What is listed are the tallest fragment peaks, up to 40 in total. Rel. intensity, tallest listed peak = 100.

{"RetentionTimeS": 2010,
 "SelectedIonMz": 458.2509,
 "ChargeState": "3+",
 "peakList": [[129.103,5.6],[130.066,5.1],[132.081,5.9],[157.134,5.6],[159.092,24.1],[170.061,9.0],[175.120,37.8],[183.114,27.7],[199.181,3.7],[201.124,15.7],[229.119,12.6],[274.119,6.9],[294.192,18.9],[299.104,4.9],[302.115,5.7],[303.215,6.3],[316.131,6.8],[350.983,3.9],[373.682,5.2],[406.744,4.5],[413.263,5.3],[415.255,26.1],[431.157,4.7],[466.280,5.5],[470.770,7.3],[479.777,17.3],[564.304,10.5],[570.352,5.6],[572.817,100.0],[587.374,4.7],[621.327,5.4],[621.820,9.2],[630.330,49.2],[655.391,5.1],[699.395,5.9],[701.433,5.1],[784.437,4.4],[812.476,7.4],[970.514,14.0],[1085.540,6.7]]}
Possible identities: {"LDWELEQRKR": "99%"}
Modifications: none
Theoretical neutral mass: 1371.7259 Da
Precursor mass error: +3.6 ppm
Order not shown by the fragments: L5-E6, Q7-R8
Explained peaks: immonium W at 159.092, y1 at 175.120, a2 at 201.124, b2 at 229.119, int DW-CO at 274.119, y4 2+ at 294.192, int DW at 302.115, y2 at 303.215, int WE at 316.131, y6-NH3 2+ at 406.744, int QRK at 413.263, y6 2+ at 415.255, int DWE at 431.157, y7-H2O 2+ at 470.770, y7 2+ at 479.777, y8-NH3 2+ at 564.304, y4-NH3 at 570.352, y8 2+ at 572.817, y4 at 587.374, y9-H2O 2+ at 621.327, y9-NH3 2+ at 621.820, y9 2+ at 630.330, y5-NH3 at 699.395, y6-NH3 at 812.476

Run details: This one is from Homo sapiens. The protein sample was treated with trypsin for digestion. MS/MS fragmentation: HCD.